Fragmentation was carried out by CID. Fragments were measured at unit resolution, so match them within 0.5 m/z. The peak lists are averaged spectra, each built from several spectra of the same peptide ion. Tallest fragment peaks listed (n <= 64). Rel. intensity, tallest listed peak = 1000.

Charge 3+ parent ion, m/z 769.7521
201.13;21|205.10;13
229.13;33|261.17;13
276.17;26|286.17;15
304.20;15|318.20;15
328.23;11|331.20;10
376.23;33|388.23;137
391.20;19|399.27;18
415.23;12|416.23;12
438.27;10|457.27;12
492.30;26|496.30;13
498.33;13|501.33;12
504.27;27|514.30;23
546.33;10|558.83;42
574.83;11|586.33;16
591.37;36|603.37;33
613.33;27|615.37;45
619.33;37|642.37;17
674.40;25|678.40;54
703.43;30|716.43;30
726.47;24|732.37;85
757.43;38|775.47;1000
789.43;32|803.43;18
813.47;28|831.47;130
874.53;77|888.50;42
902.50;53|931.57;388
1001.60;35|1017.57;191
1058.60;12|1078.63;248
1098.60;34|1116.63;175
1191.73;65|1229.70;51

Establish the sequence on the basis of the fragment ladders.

Precursor neutral mass is 2306.234 Da (m/z 769.7521, charge state 3+).

y ladder as read from the C-terminus, with water plus a proton (19.018) as the base:
y? 492.30: +473.28 = an unread stretch
y? 591.37: +99.07 = V
y? 678.40: +87.03 = S
y? 775.47: +97.07 = P
y? 874.53: +99.06 = V
y? 931.57: +57.04 = G
y? 1078.63: +147.06 = F
y? 1191.73: +113.10 = L/I
Remaining mass between the last y ion and MH+: 1115.51 = an unread stretch

b ions read from the N-terminal end; the starting point is a proton (1.007):
b2 229.13: +228.12 = a mass that would fit D + L/I, or E + V, or M + P, or N + N
b3 376.23: +147.10 = F
b4 504.27: +128.04 = K/Q
b5 619.33: +115.06 = D
b6 732.37: +113.04 = L/I
b7 831.47: +99.10 = V
b? 1017.57: +186.10 = a mass that would fit W, or A + D, or E + G, or S + V
b? 1116.63: +99.06 = V
b? 1229.70: +113.07 = L/I

Reading, N- to C-terminus: [gap 228.12]F(K/Q)DLV[gap 186.10]VLFGVPSV[gap 473.28] (unresolved stretches are given as masses). Leu and Ile weigh the same, so both are written L.

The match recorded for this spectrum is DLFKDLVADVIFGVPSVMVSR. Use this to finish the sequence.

228.12 = DL (calculated 228.111)
186.10 = AD (calculated 186.064)
473.28 = MVSR (calculated 473.242)
Calculated mass 2306.234 Da; observed 2306.234 Da.

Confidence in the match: confident, 99%
Interpreted peaks: 201.13 [a2], 229.13 [b2], 376.23 [b3], 388.23 [y7^2+], 492.30 [y4], 504.27 [b4], 558.83 [b10^2+], 591.37 [y5], 615.37 [b11^2+], 619.33 [b5], 678.40 [y6], 703.43 [y13^2+], 732.37 [b6], 757.43 [y7-H2O], 775.47 [y7], 813.47 [b7-H2O], 831.47 [b7], 874.53 [y8], 931.57 [y9], 1017.57 [b9], 1078.63 [y10], 1098.60 [b10-H2O], 1116.63 [b10], 1191.73 [y11], 1229.70 [b11]